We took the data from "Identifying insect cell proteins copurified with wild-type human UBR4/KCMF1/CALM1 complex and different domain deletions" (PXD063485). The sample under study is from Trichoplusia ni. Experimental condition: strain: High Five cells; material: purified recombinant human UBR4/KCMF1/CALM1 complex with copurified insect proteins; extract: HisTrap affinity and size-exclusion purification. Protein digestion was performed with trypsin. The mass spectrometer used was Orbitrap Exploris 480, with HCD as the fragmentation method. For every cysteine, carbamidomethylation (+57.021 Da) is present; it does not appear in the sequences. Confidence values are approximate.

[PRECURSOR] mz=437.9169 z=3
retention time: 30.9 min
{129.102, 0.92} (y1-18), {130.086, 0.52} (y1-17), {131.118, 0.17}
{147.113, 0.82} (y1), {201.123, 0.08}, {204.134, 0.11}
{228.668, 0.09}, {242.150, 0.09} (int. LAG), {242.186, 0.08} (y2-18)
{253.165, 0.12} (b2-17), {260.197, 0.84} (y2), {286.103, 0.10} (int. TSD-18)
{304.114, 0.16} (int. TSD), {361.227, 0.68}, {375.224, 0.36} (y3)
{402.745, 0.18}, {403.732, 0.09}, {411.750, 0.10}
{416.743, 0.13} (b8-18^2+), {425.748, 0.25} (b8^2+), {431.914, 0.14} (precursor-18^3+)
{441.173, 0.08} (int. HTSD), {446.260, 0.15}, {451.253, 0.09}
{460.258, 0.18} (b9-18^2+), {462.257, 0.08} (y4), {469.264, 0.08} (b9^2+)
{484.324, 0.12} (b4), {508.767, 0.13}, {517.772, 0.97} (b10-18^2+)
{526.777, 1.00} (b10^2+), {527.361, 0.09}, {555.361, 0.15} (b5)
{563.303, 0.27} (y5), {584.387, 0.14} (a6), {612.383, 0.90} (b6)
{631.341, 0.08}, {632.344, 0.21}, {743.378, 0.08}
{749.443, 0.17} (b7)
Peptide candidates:
  IRTLAGHTSDLK [very strong, 99%]
Chemical formula: C56H98N18O18
Calculated monoisotopic mass: 1310.7306 Da
Precursor mass error: -1.4 ppm
Cleavages seen: 8 of 11
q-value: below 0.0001
Taxon: Trichoplusia ni
Neutral mass: 1310.729 Da